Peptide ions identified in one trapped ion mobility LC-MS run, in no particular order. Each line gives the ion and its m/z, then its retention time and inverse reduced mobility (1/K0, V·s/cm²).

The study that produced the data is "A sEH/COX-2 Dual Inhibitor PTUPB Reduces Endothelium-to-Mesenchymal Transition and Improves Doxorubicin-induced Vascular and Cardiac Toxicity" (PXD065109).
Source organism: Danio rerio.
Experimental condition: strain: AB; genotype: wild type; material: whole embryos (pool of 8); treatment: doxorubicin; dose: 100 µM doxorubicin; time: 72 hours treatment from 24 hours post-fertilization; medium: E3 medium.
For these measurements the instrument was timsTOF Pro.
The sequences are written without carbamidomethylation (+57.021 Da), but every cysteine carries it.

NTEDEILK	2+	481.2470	27.0	0.802
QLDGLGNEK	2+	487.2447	24.6	0.801
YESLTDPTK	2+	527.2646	55.7	0.828
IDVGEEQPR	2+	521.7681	55.5	0.797
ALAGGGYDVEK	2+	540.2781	56.2	0.845
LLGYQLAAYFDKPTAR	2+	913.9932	49.4	1.165
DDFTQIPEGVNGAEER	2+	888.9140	55.9	1.031
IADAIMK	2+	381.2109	27.6	0.708
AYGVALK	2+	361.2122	28.0	0.712
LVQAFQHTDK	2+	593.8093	24.7	0.897
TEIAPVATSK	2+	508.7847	25.6	0.823
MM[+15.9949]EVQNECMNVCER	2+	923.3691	55.4	1.054
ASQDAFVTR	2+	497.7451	24.8	0.803
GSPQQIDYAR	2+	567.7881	55.3	0.849
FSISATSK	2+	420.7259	27.8	0.731
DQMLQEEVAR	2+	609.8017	55.7	0.873
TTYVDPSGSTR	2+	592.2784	23.1	0.854
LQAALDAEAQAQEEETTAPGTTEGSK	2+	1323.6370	55.3	1.273
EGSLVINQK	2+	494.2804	26.1	0.808
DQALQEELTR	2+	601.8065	55.7	0.864
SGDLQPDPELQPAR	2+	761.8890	56.1	0.973
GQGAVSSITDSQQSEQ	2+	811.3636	31.6	0.984
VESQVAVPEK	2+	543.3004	54.7	0.824
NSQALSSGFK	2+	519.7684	25.9	0.805
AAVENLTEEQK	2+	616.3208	55.2	0.882
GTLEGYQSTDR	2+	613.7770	23.6	0.887
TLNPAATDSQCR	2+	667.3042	22.9	0.909
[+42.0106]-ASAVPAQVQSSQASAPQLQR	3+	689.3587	40.3	0.885
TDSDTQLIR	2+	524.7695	26.3	0.813
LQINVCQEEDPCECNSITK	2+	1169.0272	57.3	1.201
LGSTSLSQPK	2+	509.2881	56.0	0.796
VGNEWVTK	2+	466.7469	26.7	0.780
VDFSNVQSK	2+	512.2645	55.7	0.806
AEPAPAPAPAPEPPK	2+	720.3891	54.4	0.938
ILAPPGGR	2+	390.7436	25.9	0.725
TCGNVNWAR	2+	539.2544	25.8	0.837
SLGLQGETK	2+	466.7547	25.3	0.798
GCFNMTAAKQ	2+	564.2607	56.8	0.844
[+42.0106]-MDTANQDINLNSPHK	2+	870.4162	55.8	1.044
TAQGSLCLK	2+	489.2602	26.3	0.807
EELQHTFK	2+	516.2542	23.3	0.827
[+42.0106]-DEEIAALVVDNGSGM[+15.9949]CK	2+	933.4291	56.1	1.160
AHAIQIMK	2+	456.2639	26.3	0.784
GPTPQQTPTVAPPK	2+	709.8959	54.6	0.940
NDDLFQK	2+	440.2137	27.5	0.765
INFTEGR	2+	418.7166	26.7	0.742
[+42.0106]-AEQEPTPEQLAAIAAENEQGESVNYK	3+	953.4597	53.7	1.104
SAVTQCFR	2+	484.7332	25.4	0.780
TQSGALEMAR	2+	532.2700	25.8	0.811
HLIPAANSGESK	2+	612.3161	23.4	0.894